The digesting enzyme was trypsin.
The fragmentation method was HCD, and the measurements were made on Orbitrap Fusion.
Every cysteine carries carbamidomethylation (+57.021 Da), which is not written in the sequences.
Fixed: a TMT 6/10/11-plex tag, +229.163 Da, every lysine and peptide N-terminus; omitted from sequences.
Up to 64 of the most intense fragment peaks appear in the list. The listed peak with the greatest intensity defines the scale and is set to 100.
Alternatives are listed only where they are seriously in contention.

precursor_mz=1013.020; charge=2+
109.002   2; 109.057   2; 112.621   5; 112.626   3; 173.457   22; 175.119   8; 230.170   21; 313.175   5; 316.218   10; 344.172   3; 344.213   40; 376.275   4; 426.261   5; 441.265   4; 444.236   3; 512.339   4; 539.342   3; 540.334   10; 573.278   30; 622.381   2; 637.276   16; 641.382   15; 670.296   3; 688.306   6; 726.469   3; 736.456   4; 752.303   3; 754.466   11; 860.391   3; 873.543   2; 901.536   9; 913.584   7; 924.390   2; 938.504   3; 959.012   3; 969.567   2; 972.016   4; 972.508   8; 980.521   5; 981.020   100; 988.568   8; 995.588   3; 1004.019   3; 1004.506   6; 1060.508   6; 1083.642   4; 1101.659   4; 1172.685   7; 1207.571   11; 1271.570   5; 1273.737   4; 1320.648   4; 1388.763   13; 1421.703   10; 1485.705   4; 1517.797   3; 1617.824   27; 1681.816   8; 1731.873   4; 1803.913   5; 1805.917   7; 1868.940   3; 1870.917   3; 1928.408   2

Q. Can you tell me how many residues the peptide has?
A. The peptide has 15 residues.

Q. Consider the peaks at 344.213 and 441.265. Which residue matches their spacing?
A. Difference 97.052, in line with proline (P) (residue mass 97.053).

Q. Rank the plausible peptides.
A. NPVTIFSLATN(deam)EM(ox)WR (0.99)

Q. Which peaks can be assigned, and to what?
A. y_1 175.119; whole tag 230.170; a_1 316.218; y_2-NH3 344.172; b_1 344.213; b_2 441.265; y_3-CH4SO 444.236; a_3 512.339; b_3 540.334; y_4-CH4SO 573.278; y_4 637.276; b_4 641.382; y_5-CH4SO 688.306; a_5 726.469; b_5-H2O 736.456; y_5 752.303; b_5 754.466; y_7-CH4SO 860.391; a_6 873.543; b_6 901.536; y_7 924.390; prec-CH4SO++ 981.020; b_7 988.568; prec-H2O++ 1004.019; prec-NH3++ 1004.506; y_9-CH4SO 1060.508; b_8-H2O 1083.642; b_8 1101.659; b_9 1172.685; y_10-CH4SO 1207.571; y_10 1271.570; b_10 1273.737; b_11 1388.763; y_12-CH4SO 1421.703; y_12 1485.705; b_12 1517.797; y_14-CH4SO 1617.824; y_14 1681.816

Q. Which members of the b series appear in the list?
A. b1, b2, b3, b4, b5, b6, b7, b8, b9, b10, b11 and b12.

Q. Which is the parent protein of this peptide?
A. Single-stranded DNA-binding protein, mitochondrial (SSBP1, Q04837), residues 52 to 66.

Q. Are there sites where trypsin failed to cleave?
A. No missed sites.